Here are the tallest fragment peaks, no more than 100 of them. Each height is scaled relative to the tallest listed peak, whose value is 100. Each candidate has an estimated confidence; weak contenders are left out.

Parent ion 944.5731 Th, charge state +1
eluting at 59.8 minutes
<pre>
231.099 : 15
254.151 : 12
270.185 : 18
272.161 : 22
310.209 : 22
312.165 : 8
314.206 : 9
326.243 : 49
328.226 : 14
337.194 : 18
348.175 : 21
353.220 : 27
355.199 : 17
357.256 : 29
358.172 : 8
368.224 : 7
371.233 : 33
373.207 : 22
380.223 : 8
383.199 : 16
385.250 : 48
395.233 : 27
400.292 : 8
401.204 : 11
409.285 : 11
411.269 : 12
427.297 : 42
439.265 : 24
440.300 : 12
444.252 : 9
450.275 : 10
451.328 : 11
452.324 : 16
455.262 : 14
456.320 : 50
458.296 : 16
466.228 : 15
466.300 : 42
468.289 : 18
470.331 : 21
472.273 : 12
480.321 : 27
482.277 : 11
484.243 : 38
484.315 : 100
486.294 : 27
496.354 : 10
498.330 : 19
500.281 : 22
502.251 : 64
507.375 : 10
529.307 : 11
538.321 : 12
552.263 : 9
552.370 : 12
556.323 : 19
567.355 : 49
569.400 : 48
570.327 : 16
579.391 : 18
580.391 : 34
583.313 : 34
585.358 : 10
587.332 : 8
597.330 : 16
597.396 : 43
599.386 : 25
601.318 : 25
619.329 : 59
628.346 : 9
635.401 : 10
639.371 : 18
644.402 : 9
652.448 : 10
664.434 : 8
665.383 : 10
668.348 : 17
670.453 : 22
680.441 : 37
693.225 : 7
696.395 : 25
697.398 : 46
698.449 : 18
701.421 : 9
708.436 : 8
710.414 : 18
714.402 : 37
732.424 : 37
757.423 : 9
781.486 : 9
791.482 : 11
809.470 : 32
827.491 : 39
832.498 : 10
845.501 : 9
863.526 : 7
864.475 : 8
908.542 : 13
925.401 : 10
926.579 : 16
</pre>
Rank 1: VLLTGLTEV [0.99]
Mods: none | Precursor mass error: +7.2 ppm | Share of listed intensity explained: 44% | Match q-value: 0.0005 | Source protein: Sodium bicarbonate cotransporter 3 (SLC4A7, Q9Y6M7) | Measured neutral mass: 943.566 Da | Stretches of unproven order: none
Peak identities: 348.175 y3, 619.329 y6, 732.424 y7, 845.501 y8, 326.243 b3, 427.297 b4, 484.315 b5, 597.396 b6, 698.449 b7, 827.491 b8, 500.281 y5-H2O, 601.318 y6-H2O, 714.402 y7-H2O, 409.285 b4-H2O, 466.300 b5-H2O, 579.391 b6-H2O, 680.441 b7-H2O, 809.470 b8-H2O, 456.320 a5, 569.400 a6, 670.453 a7, 926.579 parent-H2O, 254.151 internal-LTG-H2O, 272.161 internal-LTG, 310.209 internal-LLT-H2O, 328.226 internal-LLT, 373.207 internal-TGLT, 385.250 internal-LLTG, 401.204 internal-GLTE

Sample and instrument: The sample under study is from Homo sapiens. Experimental condition: material: pancreatic islets; clinical group: non-diabetic donor; treatment: none (untreated); extract: HLA class I-bound peptides (W6/32 immunoprecipitation). The workflow contained no protease digestion step. MS/MS acquired on timsTOF SCP.